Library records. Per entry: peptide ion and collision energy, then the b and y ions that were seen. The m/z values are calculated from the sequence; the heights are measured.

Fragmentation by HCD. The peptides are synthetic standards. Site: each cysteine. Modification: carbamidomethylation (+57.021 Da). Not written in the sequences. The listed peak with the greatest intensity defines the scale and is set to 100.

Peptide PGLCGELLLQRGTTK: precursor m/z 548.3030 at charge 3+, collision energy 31
[773.424, 100] [y14^2+] [688.372, 60] [y12^2+] [155.081, 34] [b2] [744.914, 32] [y13^2+] [608.356, 29] [y11^2+] [803.473, 26] [y7] [727.344, 21] [b7] [690.389, 19] [y6]
[614.260, 19] [b6] [268.166, 14] [b3] [147.113, 13] [y1] [515.324, 13] [y9^2+] [840.428, 10] [b8] [916.557, 9] [y8] [428.196, 8] [b4] [402.240, 8] [y7^2+]
[698.374, 8] [b13^2+] [248.160, 7] [y2] [458.782, 6] [y8^2+] [748.898, 6] [b14^2+] [562.331, 5] [y5] [1029.641, 5] [y9] [406.230, 4] [y4] [1215.706, 4] [y11]
[619.340, 3] [b11^2+] [579.846, 3] [y10^2+] [647.850, 2] [b12^2+] [345.698, 2] [y6^2+] [485.218, 2] [b5] [953.512, 2] [b9]

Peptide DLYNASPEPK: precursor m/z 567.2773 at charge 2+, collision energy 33
[742.373, 100] [y7] [244.166, 92] [y2] [147.113, 83] [y1] [905.436, 76] [y8] [229.118, 68] [b2] [628.330, 59] [y6] [470.261, 54] [y4] [557.293, 34] [y5]
[392.182, 12] [b3] [577.262, 10] [b5]

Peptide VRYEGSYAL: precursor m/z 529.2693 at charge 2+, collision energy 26
[855.400, 100] [b7] [926.437, 78] [b8] [132.102, 63] [y1] [203.139, 52] [y2] [692.336, 34] [b6] [463.722, 10] [b8^2+] [428.203, 10] [b7^2+] [548.283, 6] [b4]
[605.304, 4] [b5] [366.202, 3] [y3] [346.672, 3] [b6^2+] [256.177, 2] [b2] [802.362, 1] [y7] [453.234, 1] [y4] [958.463, 1] [y8] [510.256, 1] [y5]
[639.298, 1] [y6]

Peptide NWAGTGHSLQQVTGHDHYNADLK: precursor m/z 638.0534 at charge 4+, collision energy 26
[750.361, 100] [y21^3+] [726.682, 34] [y20^3+] [301.130, 11] [b2] [995.451, 9] [b18^2+] [260.197, 9] [y2] [913.445, 5] [y16^2+] [764.006, 4] [b21^3+] [635.794, 4] [y11^2+]
[372.167, 4] [b3] [580.288, 4] [y15^3+] [685.328, 4] [y12^2+] [812.388, 3] [y22^3+] [673.993, 3] [y18^3+] [707.675, 3] [y19^3+] [749.358, 3] [y13^2+] [147.113, 2] [y1]
[813.387, 1] [y14^2+] [654.985, 1] [y17^3+] [860.426, 1] [y7] [701.984, 1] [b19^3+] [663.970, 1] [b18^3+] [585.270, 1] [y10^2+] [609.299, 1] [y16^3+] [869.929, 1] [y15^2+]

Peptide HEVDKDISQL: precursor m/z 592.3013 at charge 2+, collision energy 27
[917.494, 100] [y8] [267.109, 93] [b2] [1046.536, 70] [y9] [526.754, 69] [b9^2+] [837.410, 59] [b7] [924.442, 41] [b8] [724.326, 32] [b6] [260.160, 30] [y2]
[481.204, 21] [b4] [818.425, 21] [y7] [347.193, 21] [y3] [419.209, 18] [b7^2+] [366.177, 15] [b3] [132.102, 14] [y1] [462.725, 13] [b8^2+] [609.299, 13] [b5]
[362.667, 10] [b6^2+]